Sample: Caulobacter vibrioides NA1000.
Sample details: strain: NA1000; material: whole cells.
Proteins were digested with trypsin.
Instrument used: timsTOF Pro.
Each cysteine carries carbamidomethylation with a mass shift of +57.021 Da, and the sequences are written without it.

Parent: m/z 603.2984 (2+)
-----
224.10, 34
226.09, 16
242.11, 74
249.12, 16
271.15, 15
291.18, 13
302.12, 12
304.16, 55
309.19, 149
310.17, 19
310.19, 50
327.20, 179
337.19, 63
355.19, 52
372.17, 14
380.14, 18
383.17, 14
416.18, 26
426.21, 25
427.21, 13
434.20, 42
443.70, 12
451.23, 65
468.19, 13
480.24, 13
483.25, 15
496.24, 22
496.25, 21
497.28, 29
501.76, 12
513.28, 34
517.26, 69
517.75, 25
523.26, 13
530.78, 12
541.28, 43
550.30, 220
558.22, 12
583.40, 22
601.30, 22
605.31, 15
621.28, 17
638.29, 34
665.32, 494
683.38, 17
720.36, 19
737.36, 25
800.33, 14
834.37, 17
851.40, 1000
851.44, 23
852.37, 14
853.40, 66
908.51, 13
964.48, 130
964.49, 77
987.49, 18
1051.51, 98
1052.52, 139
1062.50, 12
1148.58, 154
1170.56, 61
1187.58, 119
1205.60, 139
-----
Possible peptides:
* GPSIWDVFER, probability 0.99
Chemical formula: C56H80N14O16
Monoisotopic mass: 1204.5877 Da
Intensity explained: 71%
Order not fixed by the main ion series: E9-R10
Peak labels: [(304.16, "y2+"), (451.23, "y3+"), (550.30, "y4+"), (665.32, "y5+"), (851.40, "y6+"), (426.21, "y6++"), (964.49, "y7+"), (1051.51, "y8+"), (1148.58, "y9+"), (242.11, "b3+"), (355.19, "b4+"), (541.28, "b5+"), (434.20, "y3-NH3+"), (834.37, "y6-NH3+"), (517.26, "y8-H2O++"), (517.75, "y8-NH3++"), (224.10, "b3-H2O+"), (337.19, "b4-H2O+"), (523.26, "b5-H2O+"), (638.29, "b6-H2O+"), (737.36, "b7-H2O+"), (327.20, "a4+"), (513.28, "a5+"), (1205.60, "prec+")]